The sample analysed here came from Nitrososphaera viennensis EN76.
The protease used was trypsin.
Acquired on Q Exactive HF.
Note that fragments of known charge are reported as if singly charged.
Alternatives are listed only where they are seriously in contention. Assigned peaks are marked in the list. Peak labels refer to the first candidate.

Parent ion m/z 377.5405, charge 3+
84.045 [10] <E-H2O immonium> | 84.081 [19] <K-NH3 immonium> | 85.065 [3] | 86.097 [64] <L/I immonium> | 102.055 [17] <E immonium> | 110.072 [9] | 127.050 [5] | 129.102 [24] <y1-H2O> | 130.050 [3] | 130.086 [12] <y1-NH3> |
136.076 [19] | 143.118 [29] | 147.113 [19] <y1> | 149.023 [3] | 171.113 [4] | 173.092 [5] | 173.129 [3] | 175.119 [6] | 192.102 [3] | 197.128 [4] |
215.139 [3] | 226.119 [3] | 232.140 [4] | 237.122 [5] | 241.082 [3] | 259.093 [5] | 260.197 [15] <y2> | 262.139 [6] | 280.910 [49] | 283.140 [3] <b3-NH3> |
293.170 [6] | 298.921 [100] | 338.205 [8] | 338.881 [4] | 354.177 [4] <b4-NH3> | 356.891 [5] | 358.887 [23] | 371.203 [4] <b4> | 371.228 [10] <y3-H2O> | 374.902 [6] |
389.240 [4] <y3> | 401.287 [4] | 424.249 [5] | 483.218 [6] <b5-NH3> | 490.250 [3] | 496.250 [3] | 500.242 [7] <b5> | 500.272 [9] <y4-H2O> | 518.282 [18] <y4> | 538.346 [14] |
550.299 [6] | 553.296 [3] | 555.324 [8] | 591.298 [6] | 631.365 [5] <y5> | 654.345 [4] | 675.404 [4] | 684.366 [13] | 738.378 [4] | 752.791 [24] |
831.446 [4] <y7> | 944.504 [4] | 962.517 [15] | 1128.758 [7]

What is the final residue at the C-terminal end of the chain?
Lysine (K).

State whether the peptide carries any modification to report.
Negative.

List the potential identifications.
1. GNKAEIEELK | 0.99

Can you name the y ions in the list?
y1, y2, y3, y4, y5 and y7.

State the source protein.
Putative membrane protein (NVIE_013870, A0A060HPZ7), residues 83 to 92.

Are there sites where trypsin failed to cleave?
n = 1; after K3.

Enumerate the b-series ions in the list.
b4 and b5.